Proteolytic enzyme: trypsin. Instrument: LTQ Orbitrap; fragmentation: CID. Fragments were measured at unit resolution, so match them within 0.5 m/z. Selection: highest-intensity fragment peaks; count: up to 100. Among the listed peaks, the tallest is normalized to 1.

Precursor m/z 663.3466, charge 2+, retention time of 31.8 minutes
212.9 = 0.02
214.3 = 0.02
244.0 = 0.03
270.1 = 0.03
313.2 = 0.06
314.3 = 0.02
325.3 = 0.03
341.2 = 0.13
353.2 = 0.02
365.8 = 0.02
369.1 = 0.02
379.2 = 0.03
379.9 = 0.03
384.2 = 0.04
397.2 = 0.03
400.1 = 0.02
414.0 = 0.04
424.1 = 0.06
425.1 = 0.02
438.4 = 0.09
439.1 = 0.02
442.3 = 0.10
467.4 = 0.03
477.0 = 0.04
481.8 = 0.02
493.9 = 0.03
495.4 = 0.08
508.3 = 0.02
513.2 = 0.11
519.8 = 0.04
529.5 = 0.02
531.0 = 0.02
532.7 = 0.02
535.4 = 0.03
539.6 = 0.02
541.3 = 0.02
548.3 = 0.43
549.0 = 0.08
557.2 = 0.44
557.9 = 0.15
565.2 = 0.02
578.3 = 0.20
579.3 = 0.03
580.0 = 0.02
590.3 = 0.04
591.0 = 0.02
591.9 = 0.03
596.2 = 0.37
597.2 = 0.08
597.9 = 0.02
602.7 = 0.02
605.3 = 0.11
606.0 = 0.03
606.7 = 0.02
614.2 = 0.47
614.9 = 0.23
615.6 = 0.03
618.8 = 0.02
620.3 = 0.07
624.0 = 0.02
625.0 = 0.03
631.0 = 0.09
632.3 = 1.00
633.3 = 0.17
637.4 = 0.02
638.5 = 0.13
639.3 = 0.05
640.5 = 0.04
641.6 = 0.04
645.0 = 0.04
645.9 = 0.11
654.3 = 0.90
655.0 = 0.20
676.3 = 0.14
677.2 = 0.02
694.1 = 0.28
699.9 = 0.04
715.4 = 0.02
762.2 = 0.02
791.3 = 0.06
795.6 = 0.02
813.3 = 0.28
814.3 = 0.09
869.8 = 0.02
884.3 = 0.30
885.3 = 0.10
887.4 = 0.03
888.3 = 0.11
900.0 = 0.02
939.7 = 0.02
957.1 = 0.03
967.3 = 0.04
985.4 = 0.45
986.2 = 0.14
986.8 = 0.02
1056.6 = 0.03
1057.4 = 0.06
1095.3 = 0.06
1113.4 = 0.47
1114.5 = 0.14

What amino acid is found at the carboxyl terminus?
Lysine, i.e. K.

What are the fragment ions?
y2+ +PK = 244.0 | y6+ = 632.3 | y7+ +T(ph) = 813.3 | y8+ +A = 884.3 | y9+ +T = 985.4 | y11+ +GA = 1113.4 | y11++ = 557.2 | y12++ +V = 606.7 | b3+ +LVG = 270.1 | b5+ +AT = 442.3 | b6+ +A = 513.2 | b7+ +T(ph) = 694.1 | b8+ +P = 791.3 | b9+ +P = 888.3 | y7-H3PO4+ = 715.4 | y11-H2O+ = 1095.3 | y11-H2O++ = 548.3 | y12-H3PO4++ = 557.9 | b5-H2O+ = 424.1 | b7-H3PO4+ = 596.2 | b7-H2O+ = 676.3 | y3+ or b4+ = 341.2 | precursor-H3PO4++ = 614.2 | precursor-H2O++ = 654.3 | precursor-NH3++ = 655.0 | b5-H2O+ M+1 = 425.1 | b7-H3PO4+ M+1 = 597.2 | y6+ M+1 = 633.3 | b7-H2O+ M+1 = 677.2 | y7+ M+1 = 814.3 | y8+ M+1 = 885.3 | y9+ M+1 = 986.2

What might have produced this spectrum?
  LVGATAT(ph)PPPPPK (0.99)

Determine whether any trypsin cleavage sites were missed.
None present.

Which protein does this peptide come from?
UAP56-interacting factor (Fyttd1, Q91Z49), residues 8 to 20.